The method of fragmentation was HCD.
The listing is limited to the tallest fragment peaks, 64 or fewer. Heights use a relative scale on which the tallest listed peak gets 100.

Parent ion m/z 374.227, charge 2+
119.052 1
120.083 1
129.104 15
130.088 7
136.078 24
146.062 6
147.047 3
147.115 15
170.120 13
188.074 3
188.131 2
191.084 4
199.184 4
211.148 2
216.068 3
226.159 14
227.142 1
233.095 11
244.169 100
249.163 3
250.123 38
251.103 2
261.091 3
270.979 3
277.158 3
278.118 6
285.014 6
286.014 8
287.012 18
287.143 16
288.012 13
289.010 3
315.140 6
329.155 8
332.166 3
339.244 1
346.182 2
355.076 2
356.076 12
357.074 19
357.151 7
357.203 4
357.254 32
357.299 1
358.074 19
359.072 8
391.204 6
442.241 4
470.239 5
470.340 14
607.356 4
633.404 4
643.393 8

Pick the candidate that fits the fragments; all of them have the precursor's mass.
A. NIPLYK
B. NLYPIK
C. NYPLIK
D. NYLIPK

Choose D, NYLIPK.

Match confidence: very strong
Annotation:
129.104 → y1-H2O
130.088 → y1-NH3
136.078 → immonium Y
147.115 → y1
211.148 → int(IP)
226.159 → y2-H2O
227.142 → y2-NH3
244.169 → y2
249.163 → int(YL-CO)
250.123 → a2
261.091 → b2-NH3
277.158 → int(YL)
278.118 → b2
339.244 → y3-H2O
357.254 → y3
391.204 → b3
470.340 → y4
633.404 → y5